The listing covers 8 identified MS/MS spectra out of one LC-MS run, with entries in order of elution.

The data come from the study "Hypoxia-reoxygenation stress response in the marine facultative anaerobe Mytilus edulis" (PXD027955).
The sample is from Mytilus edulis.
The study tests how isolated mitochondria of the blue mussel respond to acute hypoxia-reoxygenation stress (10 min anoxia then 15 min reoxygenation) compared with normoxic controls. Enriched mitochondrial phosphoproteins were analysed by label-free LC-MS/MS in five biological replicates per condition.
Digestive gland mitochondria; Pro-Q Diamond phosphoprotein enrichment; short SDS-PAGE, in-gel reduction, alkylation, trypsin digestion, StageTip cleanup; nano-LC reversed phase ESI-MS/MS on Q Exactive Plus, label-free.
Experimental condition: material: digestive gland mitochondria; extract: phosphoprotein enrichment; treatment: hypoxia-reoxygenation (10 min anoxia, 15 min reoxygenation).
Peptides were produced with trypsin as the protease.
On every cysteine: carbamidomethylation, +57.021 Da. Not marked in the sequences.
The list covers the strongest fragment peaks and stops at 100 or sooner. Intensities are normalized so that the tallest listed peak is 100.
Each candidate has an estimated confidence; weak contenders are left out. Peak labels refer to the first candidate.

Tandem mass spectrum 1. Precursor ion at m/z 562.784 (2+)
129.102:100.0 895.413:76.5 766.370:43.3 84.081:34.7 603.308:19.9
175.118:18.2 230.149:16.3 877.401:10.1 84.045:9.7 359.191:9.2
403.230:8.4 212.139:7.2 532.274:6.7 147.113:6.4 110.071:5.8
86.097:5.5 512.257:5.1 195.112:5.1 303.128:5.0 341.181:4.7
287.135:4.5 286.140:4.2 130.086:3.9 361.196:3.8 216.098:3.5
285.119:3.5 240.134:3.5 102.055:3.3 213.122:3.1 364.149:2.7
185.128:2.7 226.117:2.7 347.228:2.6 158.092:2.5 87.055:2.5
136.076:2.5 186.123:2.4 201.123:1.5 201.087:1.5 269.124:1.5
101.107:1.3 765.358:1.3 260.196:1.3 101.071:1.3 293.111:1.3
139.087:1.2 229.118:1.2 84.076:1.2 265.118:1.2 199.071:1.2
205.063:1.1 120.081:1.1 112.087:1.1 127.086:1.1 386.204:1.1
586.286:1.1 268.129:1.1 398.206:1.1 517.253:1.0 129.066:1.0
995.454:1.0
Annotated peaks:
895.413 y7
766.370 y6
84.081 immonium K-NH3
603.308 y5
175.118 y1
230.149 b2
877.401 y7-H2O
84.045 immonium E-H2O
359.191 b3
403.230 y3
212.139 b2-H2O
532.274 y4
512.257 y8++
341.181 b3-H2O
287.135 y2-NH3
102.055 immonium E
213.122 b2-NH3
364.149 int. EYA
158.092 y1-NH3
136.076 immonium Y
201.123 int. EV-CO
201.087 int. AE
101.107 immonium K
293.111 int. EY
229.118 int. EV
265.118 int. EY-CO
112.087 immonium R-NH3
386.204 y3-NH3
586.286 y5-NH3
Best hit: TKEYAEVER
Probability correct: 0.99
Not ruled out: none close
PTMs: none

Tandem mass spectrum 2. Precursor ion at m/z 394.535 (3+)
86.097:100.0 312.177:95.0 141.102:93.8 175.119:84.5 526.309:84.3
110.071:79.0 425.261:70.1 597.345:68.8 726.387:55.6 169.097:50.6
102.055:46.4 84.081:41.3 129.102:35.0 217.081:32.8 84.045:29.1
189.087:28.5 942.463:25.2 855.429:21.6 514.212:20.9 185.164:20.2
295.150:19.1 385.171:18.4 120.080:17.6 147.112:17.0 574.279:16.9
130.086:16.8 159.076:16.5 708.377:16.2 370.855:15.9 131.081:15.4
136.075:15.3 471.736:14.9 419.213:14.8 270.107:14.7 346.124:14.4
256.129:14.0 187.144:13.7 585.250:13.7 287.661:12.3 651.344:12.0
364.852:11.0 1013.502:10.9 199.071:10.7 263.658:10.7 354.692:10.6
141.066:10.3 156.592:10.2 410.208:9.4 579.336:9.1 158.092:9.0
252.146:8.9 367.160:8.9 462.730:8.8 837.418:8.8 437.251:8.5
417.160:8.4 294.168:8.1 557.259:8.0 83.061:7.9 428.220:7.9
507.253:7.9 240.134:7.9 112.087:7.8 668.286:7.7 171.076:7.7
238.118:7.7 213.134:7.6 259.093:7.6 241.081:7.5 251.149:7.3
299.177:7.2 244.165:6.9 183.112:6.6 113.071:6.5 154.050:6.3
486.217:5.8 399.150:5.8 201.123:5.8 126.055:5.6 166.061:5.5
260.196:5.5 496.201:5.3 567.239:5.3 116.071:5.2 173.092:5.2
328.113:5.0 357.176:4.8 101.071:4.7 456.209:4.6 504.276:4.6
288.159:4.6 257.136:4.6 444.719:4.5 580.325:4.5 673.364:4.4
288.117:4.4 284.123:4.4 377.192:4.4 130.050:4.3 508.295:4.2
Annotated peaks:
86.097 immonium L/I
312.177 y2
175.119 y1
526.309 y4
110.071 immonium H
425.261 y3
102.055 immonium E
84.045 a1
295.150 y2-NH3
263.658 y4++
156.592 y2++
158.092 y1-NH3
294.168 y2-H2O
112.087 immonium R-NH3
213.134 y3++
101.071 immonium Q
508.295 y4-H2O
Best hit: (pyro)-QTVNETTLHR
Probability correct: 0.90
Not ruled out: none close
PTMs: cyclisation to pyroglutamate on the N-terminus

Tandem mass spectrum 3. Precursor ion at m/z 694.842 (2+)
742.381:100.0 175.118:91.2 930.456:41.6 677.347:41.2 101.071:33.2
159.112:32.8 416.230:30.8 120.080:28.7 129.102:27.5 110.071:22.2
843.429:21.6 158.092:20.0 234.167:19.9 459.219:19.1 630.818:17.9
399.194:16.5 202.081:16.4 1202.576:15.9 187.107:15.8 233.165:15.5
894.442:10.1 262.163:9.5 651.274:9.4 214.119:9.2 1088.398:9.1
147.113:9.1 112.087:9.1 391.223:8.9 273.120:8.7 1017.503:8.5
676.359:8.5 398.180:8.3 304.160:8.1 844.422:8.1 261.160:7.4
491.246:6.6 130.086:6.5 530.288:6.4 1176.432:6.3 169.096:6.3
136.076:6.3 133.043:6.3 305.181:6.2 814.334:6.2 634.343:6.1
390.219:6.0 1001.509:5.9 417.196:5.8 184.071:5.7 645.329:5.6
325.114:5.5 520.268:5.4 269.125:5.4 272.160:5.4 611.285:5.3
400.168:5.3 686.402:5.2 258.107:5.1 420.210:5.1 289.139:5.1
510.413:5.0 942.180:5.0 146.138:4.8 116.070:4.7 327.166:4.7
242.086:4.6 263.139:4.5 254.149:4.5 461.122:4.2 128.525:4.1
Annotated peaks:
742.381 y8
175.118 y1
930.456 y10
159.112 a2
843.429 y9
158.092 y1-NH3
459.219 b5
399.194 y4-NH3
202.081 int. SN
1202.576 y13
187.107 b2
112.087 immonium R-NH3
273.120 int. SNA
169.096 b2-H2O
184.071 int. SN-H2O
645.329 y7
327.166 int. TPAG
Best hit: SVSNASTPAGTPGSR
Probability correct: 0.99
Not ruled out: none close
PTMs: none

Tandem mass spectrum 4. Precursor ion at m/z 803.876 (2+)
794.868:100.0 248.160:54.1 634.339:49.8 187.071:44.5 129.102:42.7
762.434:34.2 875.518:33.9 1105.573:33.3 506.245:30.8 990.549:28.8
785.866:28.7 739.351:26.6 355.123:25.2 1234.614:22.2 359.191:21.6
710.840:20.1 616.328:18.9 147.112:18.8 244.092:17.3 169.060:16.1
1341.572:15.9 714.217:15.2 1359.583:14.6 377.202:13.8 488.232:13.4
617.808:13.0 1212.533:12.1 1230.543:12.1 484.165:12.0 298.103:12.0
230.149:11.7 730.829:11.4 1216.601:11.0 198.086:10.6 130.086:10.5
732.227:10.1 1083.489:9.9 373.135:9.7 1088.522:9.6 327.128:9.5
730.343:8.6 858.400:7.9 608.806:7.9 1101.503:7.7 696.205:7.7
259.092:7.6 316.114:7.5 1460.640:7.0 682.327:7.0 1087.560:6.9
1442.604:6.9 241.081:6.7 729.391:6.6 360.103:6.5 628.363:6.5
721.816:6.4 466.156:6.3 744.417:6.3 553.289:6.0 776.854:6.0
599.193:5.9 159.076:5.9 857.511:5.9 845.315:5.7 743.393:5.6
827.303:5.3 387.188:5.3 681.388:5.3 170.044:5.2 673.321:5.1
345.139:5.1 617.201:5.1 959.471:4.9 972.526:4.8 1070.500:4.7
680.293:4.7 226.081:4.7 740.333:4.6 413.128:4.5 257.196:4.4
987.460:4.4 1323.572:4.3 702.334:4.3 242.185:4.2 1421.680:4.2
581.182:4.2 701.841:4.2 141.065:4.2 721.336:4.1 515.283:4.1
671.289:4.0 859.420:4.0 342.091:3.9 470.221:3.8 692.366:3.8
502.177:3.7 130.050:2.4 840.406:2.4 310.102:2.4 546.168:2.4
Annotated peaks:
794.868 precursor-H2O++
248.160 y2
634.339 y5
187.071 b2
129.102 y1-H2O
762.434 y6
875.518 y7
1105.573 y9
506.245 y4
990.549 y8
739.351 y13++
355.123 b4-H2O
1234.614 y10
359.191 y3-H2O
710.840 y12++
616.328 y5-H2O
147.112 y1
244.092 b3
169.060 b2-H2O
1341.572 b12-H2O
714.217 b7-H2O
1359.583 b12
377.202 y3
488.232 y4-H2O
617.808 y10++
1212.533 b11-H2O
1230.543 b11
484.165 b5-H2O
298.103 int. GEE-H2O
230.149 y2-H2O
730.829 b13++
1216.601 y10-H2O
130.086 y1-NH3
732.227 b7
1083.489 b10-H2O
373.135 b4
730.343 y13-H2O++
608.806 y10-H2O++
1101.503 b10
259.092 int. EE
316.114 int. GEE
1460.640 b13
682.327 y11++
1087.560 y9-H2O
241.081 int. EE-H2O
360.103 int. EDD
721.816 b13-H2O++
744.417 y6-H2O
553.289 y9++
599.193 b6-H2O
159.076 a2
857.511 y7-H2O
845.315 b8
827.303 b8-H2O
387.188 int. KEE
673.321 y11-H2O++
345.139 a4
617.201 b6
972.526 y8-H2O
680.293 b12++
226.081 b3-H2O
257.196 int. KK
702.334 y12-NH3++
242.185 int. LK
701.841 y12-H2O++
515.283 int. KKEE
671.289 b12-H2O++
342.091 int. EDD-H2O
502.177 b5
Best hit: EGGEEDDLKKEETK
Probability correct: 0.99
Not ruled out: none close
PTMs: none

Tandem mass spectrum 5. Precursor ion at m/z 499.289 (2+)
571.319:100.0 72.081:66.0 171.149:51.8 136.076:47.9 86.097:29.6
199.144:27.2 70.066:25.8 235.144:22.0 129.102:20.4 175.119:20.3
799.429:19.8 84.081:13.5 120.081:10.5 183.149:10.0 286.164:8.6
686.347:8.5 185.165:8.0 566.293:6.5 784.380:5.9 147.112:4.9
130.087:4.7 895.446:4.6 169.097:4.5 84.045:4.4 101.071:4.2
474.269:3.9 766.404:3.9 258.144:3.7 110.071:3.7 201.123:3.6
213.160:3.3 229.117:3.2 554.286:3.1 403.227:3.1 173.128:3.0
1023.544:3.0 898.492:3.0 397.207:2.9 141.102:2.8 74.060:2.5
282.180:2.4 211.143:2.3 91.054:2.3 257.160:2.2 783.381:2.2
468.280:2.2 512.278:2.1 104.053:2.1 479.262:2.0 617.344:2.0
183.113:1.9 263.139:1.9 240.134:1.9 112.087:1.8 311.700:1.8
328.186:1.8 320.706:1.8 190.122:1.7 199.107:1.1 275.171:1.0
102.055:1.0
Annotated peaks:
571.319 y5
72.081 immonium V
171.149 a2
86.097 immonium L/I
199.144 b2
70.066 immonium P
175.119 y1
799.429 y7
286.164 y5++
686.347 y6
185.165 int. VL-CO
169.097 int. PA
474.269 y4
201.123 int. LD-CO
213.160 int. VL
229.117 int. LD
554.286 y5-NH3
403.227 y3
898.492 y8
397.207 int. LDPA
141.102 int. PA-CO
282.180 int. PAL
112.087 immonium R-NH3
328.186 int. VLD
Best hit: VVLDPALDR
Probability correct: 0.99
Not ruled out: none close
PTMs: none
Further peaks fit a co-eluting peptide: YVPLKESISGFQK (3+, m/z 499.28): y1 147.112, b2 263.139, y2 275.171, y4 479.262, y5 566.293, y7 766.404, y8 895.446, y9 1023.544

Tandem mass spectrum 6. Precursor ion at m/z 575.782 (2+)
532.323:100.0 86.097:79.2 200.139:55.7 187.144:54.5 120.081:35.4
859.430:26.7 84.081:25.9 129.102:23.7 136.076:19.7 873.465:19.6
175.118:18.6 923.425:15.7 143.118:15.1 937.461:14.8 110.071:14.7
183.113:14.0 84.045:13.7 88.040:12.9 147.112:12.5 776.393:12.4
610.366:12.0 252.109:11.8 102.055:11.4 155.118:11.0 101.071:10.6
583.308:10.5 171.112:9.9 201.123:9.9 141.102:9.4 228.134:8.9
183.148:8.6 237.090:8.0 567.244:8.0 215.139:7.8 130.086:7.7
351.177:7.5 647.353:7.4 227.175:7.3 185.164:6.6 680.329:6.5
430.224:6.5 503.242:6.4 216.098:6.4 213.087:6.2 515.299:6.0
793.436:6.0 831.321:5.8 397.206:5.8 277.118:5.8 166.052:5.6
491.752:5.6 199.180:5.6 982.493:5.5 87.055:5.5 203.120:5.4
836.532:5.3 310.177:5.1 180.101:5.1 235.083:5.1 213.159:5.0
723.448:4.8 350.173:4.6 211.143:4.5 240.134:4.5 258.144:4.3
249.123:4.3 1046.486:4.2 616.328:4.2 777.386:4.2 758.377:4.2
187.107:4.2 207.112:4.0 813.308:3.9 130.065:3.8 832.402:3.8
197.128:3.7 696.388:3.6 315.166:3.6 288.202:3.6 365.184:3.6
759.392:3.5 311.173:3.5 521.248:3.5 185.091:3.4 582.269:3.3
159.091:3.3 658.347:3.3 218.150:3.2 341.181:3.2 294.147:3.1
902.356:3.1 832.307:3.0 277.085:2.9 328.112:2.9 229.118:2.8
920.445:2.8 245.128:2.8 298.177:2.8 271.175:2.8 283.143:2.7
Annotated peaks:
532.323 y4
86.097 immonium L/I
200.139 a2
120.081 immonium F
859.430 y7-CH4SO
175.118 y1
923.425 y7
84.045 immonium E-H2O
88.040 immonium D
776.393 y6
102.055 immonium E
228.134 b2
647.353 y5
515.299 y4-NH3
87.055 a1
758.377 y6-H2O
288.202 y2
311.173 b3-CH4SO
271.175 y2-NH3
Best hit: NIM(ox)EDPFIR
Probability correct: 0.99
Not ruled out: none close
PTMs: oxidation on M3

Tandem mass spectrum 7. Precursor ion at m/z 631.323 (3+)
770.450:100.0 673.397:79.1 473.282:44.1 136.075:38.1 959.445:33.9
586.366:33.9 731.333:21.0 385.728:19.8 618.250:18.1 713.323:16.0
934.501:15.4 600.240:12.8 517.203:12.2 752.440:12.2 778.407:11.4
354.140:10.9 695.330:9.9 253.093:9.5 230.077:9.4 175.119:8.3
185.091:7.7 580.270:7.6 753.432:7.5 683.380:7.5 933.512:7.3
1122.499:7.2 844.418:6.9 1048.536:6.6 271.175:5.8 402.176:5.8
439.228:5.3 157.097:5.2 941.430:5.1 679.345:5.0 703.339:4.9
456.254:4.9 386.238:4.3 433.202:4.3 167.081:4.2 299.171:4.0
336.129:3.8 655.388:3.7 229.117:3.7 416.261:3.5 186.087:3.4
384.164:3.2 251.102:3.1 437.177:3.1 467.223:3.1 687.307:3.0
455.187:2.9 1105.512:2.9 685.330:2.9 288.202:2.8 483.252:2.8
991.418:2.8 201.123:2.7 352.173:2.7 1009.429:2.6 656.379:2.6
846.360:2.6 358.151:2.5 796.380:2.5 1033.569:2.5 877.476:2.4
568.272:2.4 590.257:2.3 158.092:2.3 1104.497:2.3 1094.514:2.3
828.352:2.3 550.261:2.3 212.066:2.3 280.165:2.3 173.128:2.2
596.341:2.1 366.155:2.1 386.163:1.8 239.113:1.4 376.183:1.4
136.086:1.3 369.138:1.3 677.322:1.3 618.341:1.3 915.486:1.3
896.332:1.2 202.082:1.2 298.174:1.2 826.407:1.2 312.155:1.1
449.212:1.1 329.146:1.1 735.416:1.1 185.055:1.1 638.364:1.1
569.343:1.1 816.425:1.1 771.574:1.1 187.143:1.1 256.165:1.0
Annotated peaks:
770.450 y7
673.397 y6
473.282 y4
136.075 immonium Y
959.445 b8
586.366 y5
731.333 b6
385.728 y7++
618.250 b5
713.323 b6-H2O
600.240 b5-H2O
517.203 b4
752.440 y7-H2O
354.140 int. THD
253.093 int. HD
175.119 y1
185.091 int. PS
933.512 y8
1122.499 b9
844.418 b7
1048.536 y9
271.175 y2-NH3
402.176 b3
157.097 int. PS-CO
941.430 b8-H2O
703.339 a6
456.254 y4-NH3
167.081 int. PS-H2O
299.171 int. IGQ
336.129 int. THD-H2O
655.388 y6-H2O
229.117 int. LD
416.261 y3
186.087 int. GQ
384.164 b3-H2O
467.223 int. HDTI
455.187 int. THDT
288.202 y2
483.252 int. PSIGQ
201.123 int. SI
590.257 a5
158.092 y1-NH3
1104.497 b9-H2O
1094.514 a9
280.165 int. PSI-H2O
173.128 int. SI-CO
596.341 int. PSIGQI
239.113 int. TH
298.174 int. PSI
826.407 b7-H2O
569.343 y5-NH3
816.425 a7
Best hit: YTHDTILDYPSIGQIR
Probability correct: 0.99
Not ruled out: none close
PTMs: none
Further peaks fit a co-eluting peptide: DNVGVVVFGNDK (2+, m/z 631.82): b2 230.077, b3 329.146, y3 376.183, b4 386.163, y4 433.202, y5 580.270, y7 778.407, y8 877.476, y9 934.501, y10 1033.569

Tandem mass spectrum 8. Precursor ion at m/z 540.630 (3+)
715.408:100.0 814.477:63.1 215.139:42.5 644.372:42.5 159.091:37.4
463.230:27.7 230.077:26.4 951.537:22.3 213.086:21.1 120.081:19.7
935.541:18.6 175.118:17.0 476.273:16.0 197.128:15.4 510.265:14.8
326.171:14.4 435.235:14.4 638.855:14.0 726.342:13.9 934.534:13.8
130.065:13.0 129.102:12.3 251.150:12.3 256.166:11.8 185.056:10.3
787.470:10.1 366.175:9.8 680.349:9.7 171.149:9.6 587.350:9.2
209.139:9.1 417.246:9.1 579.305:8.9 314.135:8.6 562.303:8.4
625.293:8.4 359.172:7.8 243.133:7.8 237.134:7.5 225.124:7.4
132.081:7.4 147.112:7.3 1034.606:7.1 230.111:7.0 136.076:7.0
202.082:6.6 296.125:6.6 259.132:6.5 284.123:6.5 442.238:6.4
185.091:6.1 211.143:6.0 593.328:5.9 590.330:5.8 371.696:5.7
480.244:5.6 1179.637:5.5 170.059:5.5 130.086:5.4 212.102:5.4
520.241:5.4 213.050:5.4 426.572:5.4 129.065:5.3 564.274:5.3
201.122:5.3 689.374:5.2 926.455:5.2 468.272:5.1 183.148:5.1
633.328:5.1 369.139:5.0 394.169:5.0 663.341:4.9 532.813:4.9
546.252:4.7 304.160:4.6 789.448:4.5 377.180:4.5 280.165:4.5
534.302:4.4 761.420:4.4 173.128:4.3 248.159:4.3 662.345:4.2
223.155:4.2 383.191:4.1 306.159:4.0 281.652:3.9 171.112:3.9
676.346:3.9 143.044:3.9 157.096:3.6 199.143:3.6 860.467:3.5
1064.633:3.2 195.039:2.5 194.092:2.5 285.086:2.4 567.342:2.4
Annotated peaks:
715.408 y7
814.477 y8
215.139 a2
644.372 y6
463.230 int. PDLH
951.537 y9
175.118 y1
476.273 y9++
326.171 b3-H2O
638.855 y12++
366.175 int. DLH
587.350 y5
417.246 y3
314.135 int. TPD
243.133 b2
225.124 b2-H2O
296.125 int. TPD-H2O
590.330 y11++
1179.637 y11
689.374 y13++
532.813 y10++
304.160 y2
1064.633 y10
Best hit: ELTPDLHVAGGLIER
Probability correct: 0.99
Not ruled out: none close
PTMs: none